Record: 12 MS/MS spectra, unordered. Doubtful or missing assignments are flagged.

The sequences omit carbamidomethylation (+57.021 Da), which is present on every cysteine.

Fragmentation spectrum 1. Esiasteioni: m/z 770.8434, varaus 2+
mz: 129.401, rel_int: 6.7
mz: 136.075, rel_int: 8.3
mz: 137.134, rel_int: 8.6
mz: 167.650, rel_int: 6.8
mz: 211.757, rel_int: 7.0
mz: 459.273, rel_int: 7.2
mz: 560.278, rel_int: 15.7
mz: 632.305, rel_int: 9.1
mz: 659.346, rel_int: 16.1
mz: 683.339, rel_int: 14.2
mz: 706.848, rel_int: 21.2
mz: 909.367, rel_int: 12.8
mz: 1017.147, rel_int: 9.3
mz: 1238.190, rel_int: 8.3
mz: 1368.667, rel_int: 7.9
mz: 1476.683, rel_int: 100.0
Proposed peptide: M(+15.99)RTEDM(+15.99)LPICDK
P(correct): 60%
Other contenders: anything else (prob. 40%)
Peak assignments: 632.305 y5; 909.367 b7

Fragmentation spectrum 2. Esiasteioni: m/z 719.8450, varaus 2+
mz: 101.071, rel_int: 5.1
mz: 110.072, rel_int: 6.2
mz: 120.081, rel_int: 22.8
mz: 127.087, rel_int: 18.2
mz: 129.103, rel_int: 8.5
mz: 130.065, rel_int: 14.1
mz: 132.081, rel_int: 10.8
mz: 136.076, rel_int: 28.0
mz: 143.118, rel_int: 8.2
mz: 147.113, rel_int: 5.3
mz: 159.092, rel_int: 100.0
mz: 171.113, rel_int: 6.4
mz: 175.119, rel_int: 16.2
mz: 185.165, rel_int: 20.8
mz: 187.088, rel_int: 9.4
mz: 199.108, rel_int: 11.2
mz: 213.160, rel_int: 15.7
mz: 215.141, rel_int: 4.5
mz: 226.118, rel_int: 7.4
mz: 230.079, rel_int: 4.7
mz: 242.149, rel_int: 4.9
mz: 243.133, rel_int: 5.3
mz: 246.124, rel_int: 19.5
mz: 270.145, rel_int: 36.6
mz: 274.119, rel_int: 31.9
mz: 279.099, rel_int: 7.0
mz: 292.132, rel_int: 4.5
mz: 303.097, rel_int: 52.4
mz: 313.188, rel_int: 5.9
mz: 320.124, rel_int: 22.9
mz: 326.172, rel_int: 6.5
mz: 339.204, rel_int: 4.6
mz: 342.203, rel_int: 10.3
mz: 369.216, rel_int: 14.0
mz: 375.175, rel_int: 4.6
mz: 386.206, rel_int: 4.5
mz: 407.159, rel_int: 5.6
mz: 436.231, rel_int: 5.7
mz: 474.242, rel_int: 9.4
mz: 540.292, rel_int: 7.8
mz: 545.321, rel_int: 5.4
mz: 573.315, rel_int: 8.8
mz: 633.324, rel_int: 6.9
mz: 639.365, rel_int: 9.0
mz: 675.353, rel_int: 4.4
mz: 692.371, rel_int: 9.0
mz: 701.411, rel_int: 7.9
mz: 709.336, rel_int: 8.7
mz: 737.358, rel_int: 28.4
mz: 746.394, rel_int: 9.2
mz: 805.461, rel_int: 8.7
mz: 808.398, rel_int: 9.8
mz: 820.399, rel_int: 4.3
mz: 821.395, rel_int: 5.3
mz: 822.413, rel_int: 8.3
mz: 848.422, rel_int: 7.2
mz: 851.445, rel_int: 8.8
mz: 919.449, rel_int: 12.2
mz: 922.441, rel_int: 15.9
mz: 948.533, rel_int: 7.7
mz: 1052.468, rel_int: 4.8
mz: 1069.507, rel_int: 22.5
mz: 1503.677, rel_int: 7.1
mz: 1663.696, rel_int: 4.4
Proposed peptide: VIEYQTGGALSWD
P(correct): 99%
Mods: none | Intensity explained: 30% | Bonds covered: 7 of 12 | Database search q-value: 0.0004 | Residues the ladder does not order: V1-I2, Y4-Q5, T6-G8, W12-D13
Peak assignments: 101.071 imm(Q); 136.076 imm(Y); 159.092 imm(W); 185.165 a2; 213.160 b2; 242.149 GAL internal; 320.124 y2; 342.203 b3; 407.159 y3; 633.324 b5; 848.422 b8; 919.449 b9

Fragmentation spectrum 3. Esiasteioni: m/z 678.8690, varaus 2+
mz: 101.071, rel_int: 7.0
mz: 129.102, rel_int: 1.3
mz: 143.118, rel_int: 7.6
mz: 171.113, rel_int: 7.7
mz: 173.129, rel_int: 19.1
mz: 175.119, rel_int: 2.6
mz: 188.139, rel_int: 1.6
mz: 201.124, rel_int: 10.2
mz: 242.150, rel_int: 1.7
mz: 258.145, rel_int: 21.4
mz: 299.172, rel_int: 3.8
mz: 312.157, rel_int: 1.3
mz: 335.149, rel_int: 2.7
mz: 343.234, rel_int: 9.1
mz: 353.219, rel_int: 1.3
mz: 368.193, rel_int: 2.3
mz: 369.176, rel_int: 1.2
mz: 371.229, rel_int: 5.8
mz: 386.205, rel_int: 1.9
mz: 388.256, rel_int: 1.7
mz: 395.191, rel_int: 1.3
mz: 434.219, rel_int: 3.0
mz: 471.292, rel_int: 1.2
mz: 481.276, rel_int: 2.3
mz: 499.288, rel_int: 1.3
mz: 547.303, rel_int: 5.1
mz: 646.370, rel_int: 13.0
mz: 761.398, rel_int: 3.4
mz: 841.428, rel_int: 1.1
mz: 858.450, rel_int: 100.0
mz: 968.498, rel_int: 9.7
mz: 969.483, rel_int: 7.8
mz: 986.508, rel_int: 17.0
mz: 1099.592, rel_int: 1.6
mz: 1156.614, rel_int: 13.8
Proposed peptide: SIGLQPDVLVCR
P(correct): 99%
Mods: only the fixed ones | Intensity explained: 96% | Bonds covered: 10 of 11 | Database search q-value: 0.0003 | Residues the ladder does not order: S1-I2
Peak assignments: 101.071 imm(Q); 143.118 IG-CO internal; 171.113 IG internal; 173.129 a2; 175.119 y1; 201.124 b2; 242.150 LQ internal; 258.145 b3; 299.172 GLQ internal; 312.157 PDV internal; 335.149 y2; 343.234 a4; 353.219 b4-H2O; 371.229 b4; 434.219 y3; 471.292 a5; 481.276 b5-H2O; 499.288 b5; 547.303 y4; 646.370 y5; 761.398 y6; 841.428 y7-NH3; 858.450 y7; 968.498 y8-H2O; 969.483 y8-NH3; 986.508 y8; 1099.592 y9; 1156.614 y10

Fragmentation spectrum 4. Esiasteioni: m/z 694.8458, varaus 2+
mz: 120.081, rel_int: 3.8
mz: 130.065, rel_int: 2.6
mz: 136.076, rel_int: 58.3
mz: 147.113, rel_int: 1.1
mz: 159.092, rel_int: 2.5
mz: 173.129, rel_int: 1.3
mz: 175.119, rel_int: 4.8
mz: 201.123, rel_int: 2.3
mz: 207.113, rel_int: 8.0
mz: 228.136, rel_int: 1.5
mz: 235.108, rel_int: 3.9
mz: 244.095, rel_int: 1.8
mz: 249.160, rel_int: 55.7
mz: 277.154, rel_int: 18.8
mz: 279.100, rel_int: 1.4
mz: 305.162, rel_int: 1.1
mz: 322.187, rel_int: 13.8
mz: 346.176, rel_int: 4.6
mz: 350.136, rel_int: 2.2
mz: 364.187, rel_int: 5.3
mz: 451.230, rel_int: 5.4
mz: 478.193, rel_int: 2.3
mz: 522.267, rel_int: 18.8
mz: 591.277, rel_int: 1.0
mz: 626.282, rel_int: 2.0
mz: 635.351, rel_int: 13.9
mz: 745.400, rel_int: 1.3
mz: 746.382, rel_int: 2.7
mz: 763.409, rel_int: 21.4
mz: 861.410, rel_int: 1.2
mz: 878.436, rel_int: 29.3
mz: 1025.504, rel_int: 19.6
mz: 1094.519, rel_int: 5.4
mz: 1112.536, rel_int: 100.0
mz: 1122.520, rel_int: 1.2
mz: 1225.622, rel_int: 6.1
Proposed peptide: YLSFDQIAEFR
P(correct): 99%
Mods: none | Intensity explained: 97% | Bonds covered: 10 of 10 | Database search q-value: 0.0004 | Residues the ladder does not order: none
Peak assignments: 120.081 imm(F); 136.076 imm(Y); 173.129 LS-CO internal; 175.119 y1; 201.123 LS internal; 207.113 SF-CO internal; 235.108 SF internal; 244.095 DQ internal; 249.160 a2; 277.154 b2; 305.162 y2-NH3; 322.187 y2; 346.176 b3-H2O; 350.136 SFD internal; 364.187 b3; 451.230 y3; 478.193 SFDQ internal; 522.267 y4; 626.282 b5; 635.351 y5; 745.400 y6-H2O; 746.382 y6-NH3; 763.409 y6; 861.410 y7-NH3; 878.436 y7; 1025.504 y8; 1094.519 y9-H2O; 1112.536 y9; 1225.622 y10

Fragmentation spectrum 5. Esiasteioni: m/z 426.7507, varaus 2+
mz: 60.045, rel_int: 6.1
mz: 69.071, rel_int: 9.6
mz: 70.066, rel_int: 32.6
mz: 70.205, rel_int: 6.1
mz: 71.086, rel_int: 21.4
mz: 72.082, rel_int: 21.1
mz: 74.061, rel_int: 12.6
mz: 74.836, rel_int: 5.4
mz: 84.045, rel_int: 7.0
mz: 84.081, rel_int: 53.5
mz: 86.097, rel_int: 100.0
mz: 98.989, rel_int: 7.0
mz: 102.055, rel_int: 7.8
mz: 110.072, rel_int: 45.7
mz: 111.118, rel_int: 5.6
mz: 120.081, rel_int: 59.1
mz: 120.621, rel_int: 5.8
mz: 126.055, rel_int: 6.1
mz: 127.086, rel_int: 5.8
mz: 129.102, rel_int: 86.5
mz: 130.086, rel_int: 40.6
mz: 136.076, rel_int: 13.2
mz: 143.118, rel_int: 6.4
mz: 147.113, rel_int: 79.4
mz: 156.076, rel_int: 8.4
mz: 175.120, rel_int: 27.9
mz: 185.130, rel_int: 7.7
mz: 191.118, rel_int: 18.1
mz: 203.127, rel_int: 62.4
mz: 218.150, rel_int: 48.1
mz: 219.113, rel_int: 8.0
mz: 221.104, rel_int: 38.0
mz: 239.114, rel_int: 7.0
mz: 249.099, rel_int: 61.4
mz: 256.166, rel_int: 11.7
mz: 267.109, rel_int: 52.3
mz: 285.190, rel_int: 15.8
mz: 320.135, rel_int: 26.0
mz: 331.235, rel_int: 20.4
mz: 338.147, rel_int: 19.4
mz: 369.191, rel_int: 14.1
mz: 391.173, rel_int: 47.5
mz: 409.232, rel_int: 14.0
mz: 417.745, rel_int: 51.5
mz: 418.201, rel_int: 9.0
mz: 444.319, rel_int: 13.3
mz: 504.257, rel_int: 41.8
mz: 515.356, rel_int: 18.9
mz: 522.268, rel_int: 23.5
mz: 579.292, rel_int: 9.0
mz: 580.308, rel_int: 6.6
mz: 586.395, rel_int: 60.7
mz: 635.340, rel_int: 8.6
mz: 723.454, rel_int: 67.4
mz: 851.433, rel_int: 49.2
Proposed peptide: EHAALLAK
P(correct): 99%
Mods: none | Intensity explained: 67% | Bonds covered: 7 of 7 | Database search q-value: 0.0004 | Residues the ladder does not order: none
Peak assignments: 84.045 imm(E-H2O); 84.081 imm(K-NH3); 86.097 imm(L/I); 102.055 a1; 110.072 imm(H); 129.102 y1-H2O; 130.086 y1-NH3; 147.113 y1; 185.130 AL internal; 218.150 y2; 239.114 a2; 249.099 b2-H2O; 256.166 AAL internal; 267.109 b2; 285.190 y6-NH3^2; 320.135 b3-H2O; 331.235 y3; 338.147 b3; 391.173 b4-H2O; 417.745 precursor-H2O^2; 444.319 y4; 504.257 b5-H2O; 515.356 y5; 522.268 b5; 586.395 y6; 723.454 y7

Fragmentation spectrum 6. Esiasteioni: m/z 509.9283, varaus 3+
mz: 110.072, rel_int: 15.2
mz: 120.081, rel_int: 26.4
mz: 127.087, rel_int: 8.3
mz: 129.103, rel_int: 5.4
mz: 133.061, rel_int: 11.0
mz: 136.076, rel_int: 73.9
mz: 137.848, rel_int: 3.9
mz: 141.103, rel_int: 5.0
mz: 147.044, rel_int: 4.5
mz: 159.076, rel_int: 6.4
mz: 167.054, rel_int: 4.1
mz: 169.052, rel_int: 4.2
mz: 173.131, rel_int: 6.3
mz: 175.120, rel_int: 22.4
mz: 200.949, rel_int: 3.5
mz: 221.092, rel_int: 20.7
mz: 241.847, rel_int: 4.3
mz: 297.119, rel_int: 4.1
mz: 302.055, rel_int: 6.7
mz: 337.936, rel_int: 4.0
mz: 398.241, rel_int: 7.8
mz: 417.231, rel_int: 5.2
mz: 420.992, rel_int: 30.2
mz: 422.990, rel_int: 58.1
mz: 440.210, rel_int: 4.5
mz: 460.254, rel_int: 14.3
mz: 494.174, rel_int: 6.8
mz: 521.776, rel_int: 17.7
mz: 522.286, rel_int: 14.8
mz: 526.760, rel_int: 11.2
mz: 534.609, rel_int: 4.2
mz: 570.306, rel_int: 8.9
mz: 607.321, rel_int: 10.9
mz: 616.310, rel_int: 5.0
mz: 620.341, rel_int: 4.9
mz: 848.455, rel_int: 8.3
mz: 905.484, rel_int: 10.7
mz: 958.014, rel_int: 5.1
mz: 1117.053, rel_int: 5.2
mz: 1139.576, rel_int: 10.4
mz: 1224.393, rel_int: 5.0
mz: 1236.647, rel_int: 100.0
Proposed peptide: YGAPPHGGLAFGLDR
P(correct): 99%
Mods: none | Intensity explained: 56% | Bonds covered: 9 of 14 | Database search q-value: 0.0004 | Residues the ladder does not order: Y1-G2, G8-A10, G12-D14
Peak assignments: 110.072 imm(H); 120.081 imm(F); 136.076 imm(Y); 175.120 y1; 221.092 b2; 460.254 y4; 521.776 y10^2; 570.306 y11^2; 607.321 y5; 848.455 y8; 905.484 y9; 1236.647 y12

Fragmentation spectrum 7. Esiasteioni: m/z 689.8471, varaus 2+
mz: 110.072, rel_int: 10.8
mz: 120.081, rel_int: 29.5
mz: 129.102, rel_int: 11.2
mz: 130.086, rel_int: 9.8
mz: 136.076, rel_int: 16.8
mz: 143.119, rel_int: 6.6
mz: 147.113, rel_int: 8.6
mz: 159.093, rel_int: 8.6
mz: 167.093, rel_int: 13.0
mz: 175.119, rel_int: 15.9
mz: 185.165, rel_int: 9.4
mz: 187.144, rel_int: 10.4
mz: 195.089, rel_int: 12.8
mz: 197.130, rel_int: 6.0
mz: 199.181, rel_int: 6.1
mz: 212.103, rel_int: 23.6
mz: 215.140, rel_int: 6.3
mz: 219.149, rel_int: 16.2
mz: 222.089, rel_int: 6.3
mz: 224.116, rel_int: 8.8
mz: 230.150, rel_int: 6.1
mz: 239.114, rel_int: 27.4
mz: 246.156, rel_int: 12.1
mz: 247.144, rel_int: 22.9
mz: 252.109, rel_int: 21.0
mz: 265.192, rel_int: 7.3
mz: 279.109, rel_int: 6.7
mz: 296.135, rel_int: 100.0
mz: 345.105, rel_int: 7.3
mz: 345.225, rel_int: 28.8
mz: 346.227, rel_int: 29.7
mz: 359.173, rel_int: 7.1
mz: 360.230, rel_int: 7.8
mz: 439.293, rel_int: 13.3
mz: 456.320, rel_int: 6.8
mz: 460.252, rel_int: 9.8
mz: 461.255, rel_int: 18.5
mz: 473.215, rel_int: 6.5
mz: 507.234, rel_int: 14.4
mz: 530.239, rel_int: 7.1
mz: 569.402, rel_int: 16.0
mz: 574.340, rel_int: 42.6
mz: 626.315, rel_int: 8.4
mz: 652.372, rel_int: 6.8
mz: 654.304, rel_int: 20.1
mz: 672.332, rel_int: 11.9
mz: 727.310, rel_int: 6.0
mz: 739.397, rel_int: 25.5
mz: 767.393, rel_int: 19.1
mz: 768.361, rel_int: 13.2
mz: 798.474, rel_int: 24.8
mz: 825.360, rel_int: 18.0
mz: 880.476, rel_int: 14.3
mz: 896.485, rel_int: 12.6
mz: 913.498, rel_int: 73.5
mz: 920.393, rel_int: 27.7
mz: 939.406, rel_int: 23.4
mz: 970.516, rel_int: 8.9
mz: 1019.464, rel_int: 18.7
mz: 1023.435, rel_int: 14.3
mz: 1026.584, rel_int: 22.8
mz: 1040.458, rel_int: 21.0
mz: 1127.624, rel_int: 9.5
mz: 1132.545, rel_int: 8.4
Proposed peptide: FVIVTDDDIDAR
P(correct): 90%
Mods: none | Intensity explained: 15% | Bonds covered: 5 of 11 | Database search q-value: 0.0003 | Residues the ladder does not order: F1-V2, T5-D10
Peak assignments: 120.081 imm(F); 175.119 y1; 219.149 a2; 246.156 y2; 247.144 b2; 360.230 b3; 920.393 y8; 1019.464 y9; 1132.545 y10

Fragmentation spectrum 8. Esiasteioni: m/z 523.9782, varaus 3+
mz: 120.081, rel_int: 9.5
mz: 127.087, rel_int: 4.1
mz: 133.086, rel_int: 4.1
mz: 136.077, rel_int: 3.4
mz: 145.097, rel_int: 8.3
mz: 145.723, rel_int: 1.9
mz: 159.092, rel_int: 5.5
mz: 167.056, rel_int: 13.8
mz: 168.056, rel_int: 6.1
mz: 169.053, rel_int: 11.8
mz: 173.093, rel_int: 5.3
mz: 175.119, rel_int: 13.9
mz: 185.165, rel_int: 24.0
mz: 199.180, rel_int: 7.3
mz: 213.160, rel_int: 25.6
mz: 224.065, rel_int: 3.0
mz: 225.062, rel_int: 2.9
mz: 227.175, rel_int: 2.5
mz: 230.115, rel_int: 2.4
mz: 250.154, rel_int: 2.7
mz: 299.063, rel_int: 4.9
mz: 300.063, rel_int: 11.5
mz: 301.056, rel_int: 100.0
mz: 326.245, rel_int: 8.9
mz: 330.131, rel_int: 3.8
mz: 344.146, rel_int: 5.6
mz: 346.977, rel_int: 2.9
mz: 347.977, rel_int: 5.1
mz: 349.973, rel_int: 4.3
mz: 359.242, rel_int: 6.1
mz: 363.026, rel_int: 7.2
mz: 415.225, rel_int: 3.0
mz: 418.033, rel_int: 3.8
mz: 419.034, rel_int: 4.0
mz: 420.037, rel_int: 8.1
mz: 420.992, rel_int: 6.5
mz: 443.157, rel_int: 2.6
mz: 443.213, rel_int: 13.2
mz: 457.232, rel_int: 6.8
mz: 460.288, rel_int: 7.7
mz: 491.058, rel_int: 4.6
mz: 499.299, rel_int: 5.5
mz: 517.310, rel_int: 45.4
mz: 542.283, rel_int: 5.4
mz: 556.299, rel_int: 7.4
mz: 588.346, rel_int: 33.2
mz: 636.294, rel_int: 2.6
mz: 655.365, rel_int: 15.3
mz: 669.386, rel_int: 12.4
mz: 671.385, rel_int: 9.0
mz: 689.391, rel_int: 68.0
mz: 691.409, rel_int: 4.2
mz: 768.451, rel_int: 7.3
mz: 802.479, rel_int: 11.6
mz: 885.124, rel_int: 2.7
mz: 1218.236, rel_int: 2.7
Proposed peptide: VLIIDDVITAGTAIR
P(correct): 99%
Mods: none | Intensity explained: 55% | Bonds covered: 10 of 14 | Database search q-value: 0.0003 | Residues the ladder does not order: V1-L2, I4-D6, A13-I14
Peak assignments: 145.097 TA-CO internal; 173.093 TA internal; 175.119 y1; 185.165 a2; 199.180 LI-CO internal; 213.160 b2; 227.175 LI internal; 230.115 TAG internal; 250.154 y5-H2O^2; 326.245 b3; 330.131 DDV internal; 344.146 IDD internal; 359.242 y3; 443.213 IDDV internal; 457.232 IIDD internal; 460.288 y4; 499.299 y5-H2O; 517.310 y5; 588.346 y6; 669.386 b6; 671.385 y7-H2O; 689.391 y7; 768.451 b7; 802.479 y8

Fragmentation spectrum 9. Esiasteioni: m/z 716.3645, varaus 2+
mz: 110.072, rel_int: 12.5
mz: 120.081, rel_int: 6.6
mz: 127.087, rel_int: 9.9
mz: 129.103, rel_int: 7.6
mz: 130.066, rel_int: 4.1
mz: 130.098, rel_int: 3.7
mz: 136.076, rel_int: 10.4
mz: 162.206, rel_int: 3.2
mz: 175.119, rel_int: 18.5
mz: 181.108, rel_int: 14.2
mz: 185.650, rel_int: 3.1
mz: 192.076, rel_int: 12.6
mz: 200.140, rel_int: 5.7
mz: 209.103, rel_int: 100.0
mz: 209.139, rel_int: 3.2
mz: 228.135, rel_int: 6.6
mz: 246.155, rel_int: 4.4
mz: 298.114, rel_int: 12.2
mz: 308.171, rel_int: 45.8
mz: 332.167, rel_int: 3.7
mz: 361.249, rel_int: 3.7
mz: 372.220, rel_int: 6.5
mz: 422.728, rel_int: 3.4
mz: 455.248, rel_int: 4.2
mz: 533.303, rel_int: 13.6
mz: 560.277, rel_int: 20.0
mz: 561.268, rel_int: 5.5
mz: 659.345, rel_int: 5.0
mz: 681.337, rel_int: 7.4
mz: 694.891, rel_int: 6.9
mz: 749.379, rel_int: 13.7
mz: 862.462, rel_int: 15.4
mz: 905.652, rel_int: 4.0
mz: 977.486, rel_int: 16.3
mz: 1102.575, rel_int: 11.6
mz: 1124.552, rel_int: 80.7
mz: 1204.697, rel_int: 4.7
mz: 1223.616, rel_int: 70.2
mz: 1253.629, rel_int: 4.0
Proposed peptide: AHVFDLTDSSLAR
P(correct): 99%
Mods: none | Intensity explained: 71% | Bonds covered: 8 of 12 | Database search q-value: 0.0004 | Residues the ladder does not order: A1-H2, T7-D8, S9-L11
Peak assignments: 110.072 imm(H); 120.081 imm(F); 175.119 y1; 181.108 a2; 209.103 b2; 246.155 y2; 308.171 b3; 422.728 y8-H2O^2; 533.303 y5; 749.379 y7; 862.462 y8; 977.486 y9; 1124.552 y10; 1223.616 y11

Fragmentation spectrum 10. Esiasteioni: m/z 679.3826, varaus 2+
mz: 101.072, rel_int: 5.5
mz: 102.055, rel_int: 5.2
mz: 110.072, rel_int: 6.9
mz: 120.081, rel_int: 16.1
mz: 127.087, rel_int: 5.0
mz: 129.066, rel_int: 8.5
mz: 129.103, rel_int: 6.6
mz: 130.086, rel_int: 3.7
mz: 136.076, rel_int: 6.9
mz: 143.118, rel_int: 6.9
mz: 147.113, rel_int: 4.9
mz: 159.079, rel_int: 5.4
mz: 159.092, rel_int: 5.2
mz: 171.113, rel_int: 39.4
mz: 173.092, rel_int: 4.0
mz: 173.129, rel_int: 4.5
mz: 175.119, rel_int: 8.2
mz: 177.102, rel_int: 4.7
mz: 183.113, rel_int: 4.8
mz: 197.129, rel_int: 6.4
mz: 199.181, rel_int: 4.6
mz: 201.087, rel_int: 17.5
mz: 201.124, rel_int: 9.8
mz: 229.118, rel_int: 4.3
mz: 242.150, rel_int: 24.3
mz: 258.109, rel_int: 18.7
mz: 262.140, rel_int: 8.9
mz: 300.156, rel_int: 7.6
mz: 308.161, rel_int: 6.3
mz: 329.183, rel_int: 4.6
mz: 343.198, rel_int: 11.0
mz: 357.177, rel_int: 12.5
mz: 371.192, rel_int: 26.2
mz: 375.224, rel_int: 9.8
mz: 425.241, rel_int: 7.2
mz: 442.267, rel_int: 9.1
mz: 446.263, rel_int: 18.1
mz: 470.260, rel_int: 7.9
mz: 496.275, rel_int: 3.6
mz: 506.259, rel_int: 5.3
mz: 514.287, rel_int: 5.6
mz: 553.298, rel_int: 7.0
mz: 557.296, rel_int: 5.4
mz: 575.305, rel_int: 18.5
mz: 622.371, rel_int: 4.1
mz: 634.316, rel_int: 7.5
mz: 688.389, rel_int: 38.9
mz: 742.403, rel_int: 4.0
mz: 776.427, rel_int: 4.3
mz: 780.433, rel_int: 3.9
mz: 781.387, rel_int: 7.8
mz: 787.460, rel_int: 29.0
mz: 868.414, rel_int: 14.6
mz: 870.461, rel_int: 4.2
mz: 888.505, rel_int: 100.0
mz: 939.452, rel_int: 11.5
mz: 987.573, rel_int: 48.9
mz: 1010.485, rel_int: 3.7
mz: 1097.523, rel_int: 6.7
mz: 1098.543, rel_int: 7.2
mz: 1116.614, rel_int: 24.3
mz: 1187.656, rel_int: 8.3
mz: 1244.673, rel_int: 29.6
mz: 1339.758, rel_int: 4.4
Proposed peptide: LGAEVTVLEALDK
P(correct): 99%
Mods: none | Intensity explained: 76% | Bonds covered: 12 of 12 | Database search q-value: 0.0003 | Residues the ladder does not order: none
Peak assignments: 101.072 GA-CO internal; 102.055 imm(E); 129.066 GA internal; 129.103 y1-H2O; 130.086 y1-NH3; 143.118 a2; 147.113 y1; 171.113 b2; 173.092 AE-CO internal; 173.129 VT-CO internal; 183.113 VT-H2O internal; 201.087 AE internal; 201.124 VT internal; 229.118 EV internal; 242.150 b3; 258.109 GAE internal; 262.140 y2; 300.156 AEV internal; 343.198 a4; 357.177 GAEV internal; 371.192 b4; 375.224 y3; 442.267 a5; 446.263 y4; 470.260 b5; 553.298 b6-H2O; 557.296 y5-H2O; 575.305 y5; 688.389 y6; 787.460 y7; 888.505 y8; 987.573 y9; 1116.614 y10; 1187.656 y11; 1244.673 y12

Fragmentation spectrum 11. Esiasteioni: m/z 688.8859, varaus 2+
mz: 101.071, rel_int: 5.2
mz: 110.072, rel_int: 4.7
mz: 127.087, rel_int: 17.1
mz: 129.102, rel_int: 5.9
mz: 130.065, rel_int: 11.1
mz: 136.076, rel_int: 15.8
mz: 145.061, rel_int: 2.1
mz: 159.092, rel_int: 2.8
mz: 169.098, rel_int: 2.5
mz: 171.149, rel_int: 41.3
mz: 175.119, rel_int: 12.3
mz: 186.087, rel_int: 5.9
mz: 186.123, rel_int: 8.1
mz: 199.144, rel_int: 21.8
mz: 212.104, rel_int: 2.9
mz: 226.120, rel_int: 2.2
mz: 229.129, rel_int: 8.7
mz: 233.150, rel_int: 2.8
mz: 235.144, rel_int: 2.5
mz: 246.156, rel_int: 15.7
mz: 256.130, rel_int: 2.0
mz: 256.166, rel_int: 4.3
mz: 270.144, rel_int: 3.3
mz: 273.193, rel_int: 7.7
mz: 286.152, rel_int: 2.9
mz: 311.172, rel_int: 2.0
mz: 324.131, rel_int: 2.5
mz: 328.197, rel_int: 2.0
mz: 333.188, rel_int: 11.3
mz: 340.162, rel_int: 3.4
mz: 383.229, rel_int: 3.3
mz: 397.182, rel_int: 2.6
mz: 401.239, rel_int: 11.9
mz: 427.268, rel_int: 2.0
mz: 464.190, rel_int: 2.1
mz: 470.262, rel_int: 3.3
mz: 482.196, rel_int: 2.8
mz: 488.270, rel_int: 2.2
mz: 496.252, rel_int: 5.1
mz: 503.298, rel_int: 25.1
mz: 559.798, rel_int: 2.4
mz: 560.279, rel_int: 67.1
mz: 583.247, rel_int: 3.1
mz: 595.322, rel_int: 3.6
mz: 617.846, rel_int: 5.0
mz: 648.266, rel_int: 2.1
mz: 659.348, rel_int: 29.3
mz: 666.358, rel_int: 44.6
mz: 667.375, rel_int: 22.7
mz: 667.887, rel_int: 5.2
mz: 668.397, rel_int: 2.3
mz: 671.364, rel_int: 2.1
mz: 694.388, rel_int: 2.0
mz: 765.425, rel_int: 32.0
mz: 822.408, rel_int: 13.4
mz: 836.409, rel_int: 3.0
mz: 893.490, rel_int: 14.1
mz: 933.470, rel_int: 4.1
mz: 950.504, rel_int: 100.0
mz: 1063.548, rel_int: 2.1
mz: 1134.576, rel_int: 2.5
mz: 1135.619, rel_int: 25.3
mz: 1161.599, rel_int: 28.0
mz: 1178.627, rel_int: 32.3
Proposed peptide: VVGLKDFDRTAR
P(correct): 90%
Mods: none | Intensity explained: 23% | Bonds covered: 4 of 11 | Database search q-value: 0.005 | Residues the ladder does not order: L4-T10
Peak assignments: 171.149 a2; 175.119 y1; 199.144 b2; 229.129 y2-NH3; 246.156 y2; 256.166 b3; 496.252 y8-NH3^2; 1161.599 y10-NH3; 1178.627 y10

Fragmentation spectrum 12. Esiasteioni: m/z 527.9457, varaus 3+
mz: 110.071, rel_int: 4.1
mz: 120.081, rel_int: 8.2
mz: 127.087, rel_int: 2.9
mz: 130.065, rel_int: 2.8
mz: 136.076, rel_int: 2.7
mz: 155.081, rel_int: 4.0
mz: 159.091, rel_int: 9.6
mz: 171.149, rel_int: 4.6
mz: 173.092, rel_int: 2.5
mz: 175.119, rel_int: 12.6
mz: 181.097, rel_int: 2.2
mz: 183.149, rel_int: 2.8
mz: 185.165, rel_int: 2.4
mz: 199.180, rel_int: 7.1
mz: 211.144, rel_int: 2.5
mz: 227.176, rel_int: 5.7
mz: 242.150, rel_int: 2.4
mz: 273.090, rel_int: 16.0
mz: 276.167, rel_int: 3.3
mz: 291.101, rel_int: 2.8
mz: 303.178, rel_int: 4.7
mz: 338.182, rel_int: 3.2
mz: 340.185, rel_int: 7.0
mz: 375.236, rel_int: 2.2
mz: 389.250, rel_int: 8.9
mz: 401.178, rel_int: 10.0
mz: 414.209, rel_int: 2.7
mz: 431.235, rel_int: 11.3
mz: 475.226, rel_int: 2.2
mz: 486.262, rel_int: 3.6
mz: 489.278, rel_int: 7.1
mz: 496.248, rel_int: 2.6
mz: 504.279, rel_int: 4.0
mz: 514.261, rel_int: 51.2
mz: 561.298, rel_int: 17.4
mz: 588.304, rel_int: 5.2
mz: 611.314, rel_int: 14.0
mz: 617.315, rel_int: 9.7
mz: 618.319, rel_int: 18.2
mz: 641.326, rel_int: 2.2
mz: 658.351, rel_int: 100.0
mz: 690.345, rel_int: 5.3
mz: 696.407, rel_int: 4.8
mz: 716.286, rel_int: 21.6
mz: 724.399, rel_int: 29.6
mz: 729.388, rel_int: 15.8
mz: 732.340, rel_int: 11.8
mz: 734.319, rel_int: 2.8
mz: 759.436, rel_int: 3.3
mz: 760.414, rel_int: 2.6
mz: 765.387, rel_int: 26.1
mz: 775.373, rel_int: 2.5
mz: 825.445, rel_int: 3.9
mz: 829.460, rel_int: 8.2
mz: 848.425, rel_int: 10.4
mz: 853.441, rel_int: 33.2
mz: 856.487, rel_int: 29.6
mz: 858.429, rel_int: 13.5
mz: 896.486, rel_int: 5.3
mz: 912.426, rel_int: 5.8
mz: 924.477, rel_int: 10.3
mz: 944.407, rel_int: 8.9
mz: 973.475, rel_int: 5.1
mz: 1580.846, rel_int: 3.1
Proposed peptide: RDEIPLEAPGDTLR
P(correct): 99%
Mods: none | Intensity explained: 56% | Bonds covered: 10 of 13 | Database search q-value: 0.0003 | Residues the ladder does not order: R1-E3, T12-L13
Peak assignments: 127.087 PG-CO internal; 155.081 PG internal; 175.119 y1; 183.149 IP-CO internal; 211.144 IP internal; 340.185 EIP internal; 389.250 y3; 401.178 b3; 486.262 y9^2; 496.248 b4-H2O; 504.279 y4; 514.261 b4; 561.298 y5; 611.314 b5; 641.326 y6-NH3; 658.351 y6; 696.407 a6; 724.399 b6; 729.388 y7; 825.445 a7; 853.441 b7; 858.429 y8; 896.486 a8; 924.477 b8

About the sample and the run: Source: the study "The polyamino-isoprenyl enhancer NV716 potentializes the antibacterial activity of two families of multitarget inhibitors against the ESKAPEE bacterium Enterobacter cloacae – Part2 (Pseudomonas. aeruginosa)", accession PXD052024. Organism of origin: Pseudomonas aeruginosa BWHPSA046. Proteolytic enzyme: trypsin. The peptides were measured on Q Exactive Plus. The software merged each recognised isotope cluster into one peak at charge 1.